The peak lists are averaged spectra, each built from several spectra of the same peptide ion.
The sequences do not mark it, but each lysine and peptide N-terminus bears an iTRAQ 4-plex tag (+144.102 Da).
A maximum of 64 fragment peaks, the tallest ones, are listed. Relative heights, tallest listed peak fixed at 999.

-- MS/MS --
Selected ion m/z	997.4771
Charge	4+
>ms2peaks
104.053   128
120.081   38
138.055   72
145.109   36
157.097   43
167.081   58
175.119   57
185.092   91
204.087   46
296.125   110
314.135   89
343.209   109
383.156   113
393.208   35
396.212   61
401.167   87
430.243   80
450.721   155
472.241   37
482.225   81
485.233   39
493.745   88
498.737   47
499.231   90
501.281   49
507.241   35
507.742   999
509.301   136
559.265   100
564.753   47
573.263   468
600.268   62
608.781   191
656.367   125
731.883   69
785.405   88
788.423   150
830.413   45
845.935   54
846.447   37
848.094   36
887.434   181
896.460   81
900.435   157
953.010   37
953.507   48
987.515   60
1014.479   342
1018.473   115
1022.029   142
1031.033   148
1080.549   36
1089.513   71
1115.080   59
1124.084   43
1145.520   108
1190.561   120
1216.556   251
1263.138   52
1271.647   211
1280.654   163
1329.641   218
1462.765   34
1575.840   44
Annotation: {"y1": 175.119, "y3": 343.209, "y4": 430.243, "y5": 501.281, "y8": 830.413, "y9": 887.434, "y10": 1018.473, "y11": 1089.513, "y12": 1190.561, "y13": 1462.765, "y13^2": 731.883, "y14": 1575.840, "y14^2": 788.423, "y15^2": 845.935, "y16^2": 896.460, "y17^2": 953.010, "b2": 396.212, "b3": 509.301, "b4": 656.367, "b5": 785.405, "b5^2": 393.208, "b6": 900.435, "b6^2": 450.721, "b7": 1014.479, "b7^2": 507.742, "b8": 1145.520, "b8^2": 573.263, "b9": 1216.556, "b9^2": 608.781, "b10": 1329.641, "y18-H3PO4^2": 987.515, "y19-H3PO4^2": 1031.033, "y21-H3PO4^2": 1124.084, "y24-H3PO4^2": 1280.654, "b7-H2O^2": 498.737, "b7-NH3^2": 499.231, "b8-NH3^2": 564.753, "b9-NH3^2": 600.268, "int(PS-CO)": 157.097, "int(PS-H2O)": 167.081, "int(PS)": 185.092, "int(PSE-H2O)": 296.125, "int(PSE)": 314.135, "int(PSES)": 401.167, "Imm-M": 104.053, "Imm-F": 120.081, "tag ion": 145.109, "y15^2 13C": 846.447, "y17^2 13C": 953.507}
Interpretation: HNLFEDNMALPSESVSS[+79.9663]LTDLKTAMGSNQASPAR
Estimated confidence: 0.75
Competing matches: HNLFEDNMALPSESVS[+79.9663]SLTDLKTAMGSNQASPAR [0.15]
These differ only in where the modification sits.

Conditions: Sample organism: Mus musculus. Fragmented by HCD.